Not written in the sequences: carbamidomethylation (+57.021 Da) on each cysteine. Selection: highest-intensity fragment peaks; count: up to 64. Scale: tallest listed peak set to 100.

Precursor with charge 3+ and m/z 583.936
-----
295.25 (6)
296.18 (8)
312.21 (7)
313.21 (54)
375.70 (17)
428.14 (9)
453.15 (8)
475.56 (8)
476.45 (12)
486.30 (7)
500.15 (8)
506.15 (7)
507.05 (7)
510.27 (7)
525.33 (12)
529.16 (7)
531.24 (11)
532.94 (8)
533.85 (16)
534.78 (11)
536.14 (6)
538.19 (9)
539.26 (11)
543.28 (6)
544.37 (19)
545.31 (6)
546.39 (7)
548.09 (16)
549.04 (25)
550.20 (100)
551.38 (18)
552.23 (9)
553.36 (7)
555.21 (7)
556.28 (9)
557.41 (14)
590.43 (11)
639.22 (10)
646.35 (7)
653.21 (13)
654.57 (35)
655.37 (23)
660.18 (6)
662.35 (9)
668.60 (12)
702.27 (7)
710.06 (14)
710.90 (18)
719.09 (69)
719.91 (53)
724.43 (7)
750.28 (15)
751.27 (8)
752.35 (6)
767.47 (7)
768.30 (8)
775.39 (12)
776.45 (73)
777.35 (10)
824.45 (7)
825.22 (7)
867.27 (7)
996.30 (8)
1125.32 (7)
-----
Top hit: TPNEEIDR[+10.0083]QNDDQR[+10.0083]
Assignment confidence: very high
Modified residues: a heavy SILAC label on R8 and a heavy SILAC label on R14
Molecular formula: C55[13C]12H108N16[15N]8O30
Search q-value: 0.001
Species: Homo sapiens
Measured neutral mass: 1748.786 Da
Fragment assignments:
296.18	y2-NH3 or b3-NH3
313.21	y2
428.14	y3
476.45	y7++
533.85	y8++
543.28	y4
550.20	y13+++
590.43	y9++
639.22	y5-H2O
654.57	y10++
719.09	y11++ or b12++
776.45	y12++
825.22	y13++

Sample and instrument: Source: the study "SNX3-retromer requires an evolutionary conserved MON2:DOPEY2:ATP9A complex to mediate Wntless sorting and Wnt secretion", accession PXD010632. Source species: Homo sapiens. The sample: strain: RPE-1; material: cell lysate; extract: GFP nanotrap immunoprecipitation; silac channels: GFP (light), GFP-SNX3 (medium), GFP-SNX12 (heavy). Digestion was done with trypsin. Instrument used: LTQ Orbitrap Velos. Fragmentation used: CID. The fragment scans are low resolution (about ±0.5 m/z).